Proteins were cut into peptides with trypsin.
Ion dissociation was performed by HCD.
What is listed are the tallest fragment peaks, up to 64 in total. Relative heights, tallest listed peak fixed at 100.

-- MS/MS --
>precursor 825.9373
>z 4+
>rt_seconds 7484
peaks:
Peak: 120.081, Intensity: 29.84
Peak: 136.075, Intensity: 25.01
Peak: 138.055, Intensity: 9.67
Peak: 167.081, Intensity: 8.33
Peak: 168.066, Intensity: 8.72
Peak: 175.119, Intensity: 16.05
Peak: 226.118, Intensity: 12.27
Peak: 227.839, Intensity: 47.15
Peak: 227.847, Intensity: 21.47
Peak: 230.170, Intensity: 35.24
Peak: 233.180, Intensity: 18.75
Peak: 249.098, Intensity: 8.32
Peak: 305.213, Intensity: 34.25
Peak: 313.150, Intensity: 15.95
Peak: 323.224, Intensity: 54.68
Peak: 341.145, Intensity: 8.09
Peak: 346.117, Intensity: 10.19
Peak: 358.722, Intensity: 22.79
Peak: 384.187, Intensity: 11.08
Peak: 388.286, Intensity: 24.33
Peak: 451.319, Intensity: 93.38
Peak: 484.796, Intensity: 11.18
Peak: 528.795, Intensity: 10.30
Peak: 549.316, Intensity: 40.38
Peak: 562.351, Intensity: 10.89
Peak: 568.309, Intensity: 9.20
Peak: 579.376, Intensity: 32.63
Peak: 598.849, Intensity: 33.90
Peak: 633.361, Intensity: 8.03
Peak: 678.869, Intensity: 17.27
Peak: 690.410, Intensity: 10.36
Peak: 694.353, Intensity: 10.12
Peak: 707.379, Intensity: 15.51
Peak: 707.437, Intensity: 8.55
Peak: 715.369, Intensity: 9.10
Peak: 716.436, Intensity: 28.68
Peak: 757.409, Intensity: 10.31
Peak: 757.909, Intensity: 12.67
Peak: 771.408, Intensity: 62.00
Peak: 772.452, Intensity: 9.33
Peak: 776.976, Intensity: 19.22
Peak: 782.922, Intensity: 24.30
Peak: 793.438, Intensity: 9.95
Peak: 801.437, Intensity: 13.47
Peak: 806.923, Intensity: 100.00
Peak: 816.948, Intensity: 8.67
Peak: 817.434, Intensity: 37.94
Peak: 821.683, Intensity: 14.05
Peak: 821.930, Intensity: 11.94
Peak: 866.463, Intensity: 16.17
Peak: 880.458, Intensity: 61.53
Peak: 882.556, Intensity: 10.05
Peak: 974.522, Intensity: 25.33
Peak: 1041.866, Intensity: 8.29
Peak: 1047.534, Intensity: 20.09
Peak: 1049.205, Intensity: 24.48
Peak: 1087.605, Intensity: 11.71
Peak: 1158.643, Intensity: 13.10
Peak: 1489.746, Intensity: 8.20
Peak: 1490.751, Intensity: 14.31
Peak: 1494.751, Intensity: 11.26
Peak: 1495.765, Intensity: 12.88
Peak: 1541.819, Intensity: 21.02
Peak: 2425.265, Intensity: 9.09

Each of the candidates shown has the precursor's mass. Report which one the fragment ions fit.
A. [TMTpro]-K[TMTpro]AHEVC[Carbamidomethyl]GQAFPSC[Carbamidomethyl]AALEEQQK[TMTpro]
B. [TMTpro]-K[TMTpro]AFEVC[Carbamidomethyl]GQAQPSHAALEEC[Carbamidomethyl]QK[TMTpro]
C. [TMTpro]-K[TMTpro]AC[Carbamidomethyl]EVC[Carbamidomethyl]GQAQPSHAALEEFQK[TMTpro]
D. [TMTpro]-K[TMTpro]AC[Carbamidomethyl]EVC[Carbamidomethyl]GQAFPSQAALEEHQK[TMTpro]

Answer: D
Matches (b and y ions) = 4 for A, 3 for B, 11 for C and 16 for D.

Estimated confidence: 0.99
Identified fragments:
120.081 → immonium F
305.213 → intact tag
313.150 → internal-PSQ
346.117 → internal-C[Carbamidomethyl]GQ
358.722 → y(3)²⁺
384.187 → internal-PSQA
451.319 → y(1)
484.796 → b(3)²⁺
549.316 → b(4)²⁺
562.351 → y(2)-NH3
568.309 → internal-PSQAAL
579.376 → y(2)
598.849 → b(5)²⁺
678.869 → b(6)²⁺
707.379 → b(7)²⁺
716.436 → y(3)
771.408 → b(8)²⁺
806.923 → b(9)²⁺
821.683 → prec-NH3⁴⁺
821.930 → prec-NH3⁴⁺ iso1
880.458 → b(10)²⁺
974.522 → y(5)
1087.605 → y(6)
1158.643 → y(7)
1541.819 → b(8)